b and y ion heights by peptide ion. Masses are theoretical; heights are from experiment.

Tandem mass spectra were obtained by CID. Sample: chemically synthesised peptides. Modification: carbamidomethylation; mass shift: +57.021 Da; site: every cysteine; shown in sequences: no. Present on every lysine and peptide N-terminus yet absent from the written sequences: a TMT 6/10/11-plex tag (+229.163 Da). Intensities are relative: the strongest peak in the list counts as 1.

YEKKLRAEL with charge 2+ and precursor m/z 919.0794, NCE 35
  853.532 Th, 1.000 <b8^2+>
  753.492 Th, 0.240 <b6^2+>
  658.445 Th, 0.230 <y7^2+>
  1315.883 Th, 0.100 <y7>
  601.367 Th, 0.080 <y5>
  722.966 Th, 0.080 <y8^2+>
  522.276 Th, 0.070 <b2>
  789.011 Th, 0.060 <b7^2+>
  958.625 Th, 0.060 <y6>
  488.283 Th, 0.050 <y4>
  675.442 Th, 0.050 <b5^2+>
  1236.792 Th, 0.050 <b4>
  1349.876 Th, 0.050 <b5>
  1444.925 Th, 0.050 <y8>
  393.234 Th, 0.040 <b1>
  618.900 Th, 0.040 <b4^2+>
  879.534 Th, 0.040 <b3>

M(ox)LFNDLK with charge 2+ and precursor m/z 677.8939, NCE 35
  489.360 Th, 1.000 <y2>
  866.428 Th, 0.560 <b5>
  490.290 Th, 0.240 <b2>
  637.358 Th, 0.190 <b3>
  865.498 Th, 0.140 <y5>
  376.276 Th, 0.120 <y1>
  978.582 Th, 0.120 <y6>
  377.206 Th, 0.110 <b1>
  979.512 Th, 0.100 <b6>
  718.430 Th, 0.090 <y4>
  604.387 Th, 0.080 <y3>
  751.401 Th, 0.030 <b4>

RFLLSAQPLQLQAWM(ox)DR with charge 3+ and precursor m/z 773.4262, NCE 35
  523.321 Th, 1.000 <b7^2+>
  692.419 Th, 0.600 <b10^2+>
  628.390 Th, 0.567 <b9^2+>
  1045.636 Th, 0.567 <b7>
  748.961 Th, 0.433 <b11^2+>
  694.298 Th, 0.300 <y5>
  848.509 Th, 0.300 <b13^2+>
  935.440 Th, 0.300 <y7>
  637.322 Th, 0.267 <y10^2+>
  812.990 Th, 0.267 <b12^2+>
  822.356 Th, 0.267 <y6>
  1063.499 Th, 0.267 <y8>
  1273.636 Th, 0.267 <y10>
  623.261 Th, 0.200 <y4>
  571.848 Th, 0.167 <b8^2+>
  736.869 Th, 0.133 <y12^2+>
  917.577 Th, 0.133 <b6>
  941.549 Th, 0.133 <b14^2+>
  1072.580 Th, 0.133 <b16^2+>
  459.292 Th, 0.100 <b6^2+>
  468.224 Th, 0.100 <y7^2+>
  759.508 Th, 0.100 <b4>
  423.774 Th, 0.067 <b5^2+>
  437.181 Th, 0.067 <y3>
  1015.066 Th, 0.067 <b15^2+>
  1255.772 Th, 0.067 <b9>
  1176.583 Th, 0.033 <y9>

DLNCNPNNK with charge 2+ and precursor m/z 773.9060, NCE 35
  701.414 Th, 1.000 <y4>
  846.398 Th, 0.969 <b5>
  376.276 Th, 0.433 <y1>
  732.355 Th, 0.381 <b4>
  1202.615 Th, 0.361 <y8>
  572.324 Th, 0.268 <b3>
  345.197 Th, 0.258 <b1>
  815.457 Th, 0.237 <y5>
  1089.531 Th, 0.237 <y7>
  490.319 Th, 0.206 <y2>
  975.488 Th, 0.186 <y6>
  488.248 Th, 0.175 <y6^2+>
  1171.536 Th, 0.144 <b8>
  458.281 Th, 0.134 <b2>
  1057.493 Th, 0.113 <b7>
  604.362 Th, 0.103 <y3>
  351.211 Th, 0.052 <y4^2+>
  545.269 Th, 0.052 <y7^2+>
  943.451 Th, 0.041 <b6>
  601.811 Th, 0.031 <y8^2+>

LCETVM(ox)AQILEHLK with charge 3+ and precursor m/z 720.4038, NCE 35
  376.276 Th, 1.000 <y1>
  489.360 Th, 0.909 <y2>
  626.419 Th, 0.909 <y3>
  835.926 Th, 0.727 <b12^2+>
  755.461 Th, 0.636 <y4>
  892.468 Th, 0.636 <b13^2+>
  832.444 Th, 0.545 <b5>
  868.545 Th, 0.545 <y5>
  713.918 Th, 0.455 <y10^2+>
  313.713 Th, 0.364 <y3^2+>
  434.776 Th, 0.182 <y5^2+>
  491.318 Th, 0.182 <y6^2+>
  632.328 Th, 0.182 <b3>
  664.384 Th, 0.182 <y9^2+>
  979.479 Th, 0.182 <b6>
  981.629 Th, 0.182 <y6>
  1178.575 Th, 0.182 <b8>
  590.866 Th, 0.091 <y8^2+>
  1291.659 Th, 0.091 <b9>
  1533.785 Th, 0.091 <b11>

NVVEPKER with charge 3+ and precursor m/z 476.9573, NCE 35
  627.877 Th, 1.000 <b7^2+>
  379.740 Th, 0.990 <y4^2+>
  671.393 Th, 0.520 <b4>
  175.119 Th, 0.280 <y1>
  443.282 Th, 0.230 <b2>
  563.355 Th, 0.200 <b6^2+>
  344.213 Th, 0.180 <b1>
  444.261 Th, 0.180 <y5^2+>
  542.350 Th, 0.160 <b3>
  543.329 Th, 0.140 <y7^2+>
  493.795 Th, 0.070 <y6^2+>
  331.213 Th, 0.060 <y3^2+>
  758.472 Th, 0.040 <y4>
  304.162 Th, 0.020 <y2>
  887.515 Th, 0.010 <y5>
  986.583 Th, 0.010 <y6>